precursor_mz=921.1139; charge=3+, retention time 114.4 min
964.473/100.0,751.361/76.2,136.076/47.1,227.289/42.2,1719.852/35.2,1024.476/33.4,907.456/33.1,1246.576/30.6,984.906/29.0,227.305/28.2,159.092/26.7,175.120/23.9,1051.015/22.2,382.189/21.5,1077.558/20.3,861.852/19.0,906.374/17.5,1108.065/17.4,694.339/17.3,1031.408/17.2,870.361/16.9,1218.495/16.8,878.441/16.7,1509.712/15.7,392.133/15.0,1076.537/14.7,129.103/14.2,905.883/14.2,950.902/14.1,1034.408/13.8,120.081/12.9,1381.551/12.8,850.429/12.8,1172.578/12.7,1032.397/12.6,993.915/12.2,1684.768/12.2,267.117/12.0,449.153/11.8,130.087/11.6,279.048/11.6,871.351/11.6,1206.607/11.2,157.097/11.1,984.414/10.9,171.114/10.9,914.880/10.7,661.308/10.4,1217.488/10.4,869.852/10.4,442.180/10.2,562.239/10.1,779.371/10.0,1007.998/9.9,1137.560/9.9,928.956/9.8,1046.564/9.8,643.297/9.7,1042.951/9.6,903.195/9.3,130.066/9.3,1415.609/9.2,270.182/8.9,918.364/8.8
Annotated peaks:
- y1, 175.120
- y6, 694.339
- y7, 751.361
- y8, 850.429
- y9, 907.456
- y10, 964.473
- y11, 1077.558
- y12, 1206.607
- y15, 1509.712
- y17, 1719.852
- y18(2+), 928.956
- y20(2+), 1051.015
- y23(2+), 1246.576
- b2, 157.097
- b3, 270.182
- b6, 661.308
- b15, 1684.768
- b6-18, 643.297
- b9-18, 1024.476
- a2, 129.103
- int(GI), 171.114
- int(C[Methylthio]E), 279.048
- int(PFH), 382.189
- int(IC[Methylthio]E), 392.133
- int(GIC[Methylthio]E), 449.153
- Imm-F, 120.081
Matches:
1) VGIC[Methylthio]ELPFHPISSEEIGGVGGTC[Methylthio]VIR (99%)
PTMs: methylthio (MMTS) blocking on C4 and methylthio (MMTS) blocking on C23
Elemental formula: C119H193N31O36S4
Monoisotopic mass: 2760.3107 Da
Matched intensity: 50%
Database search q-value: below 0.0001
Observed mass: 2760.320 Da

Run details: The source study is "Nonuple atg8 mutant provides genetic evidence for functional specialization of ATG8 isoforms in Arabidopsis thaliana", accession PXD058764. Derived from Arabidopsis thaliana. Recorded for this sample: strain: Col-0; material: seedlings, 7-day-old; extract: streptavidin pull-down of biotinylated proteins, on-bead trypsin digest. The protein sample was treated with trypsin for digestion. The instrument in this experiment was Orbitrap Exploris 480; ions were fragmented by HCD.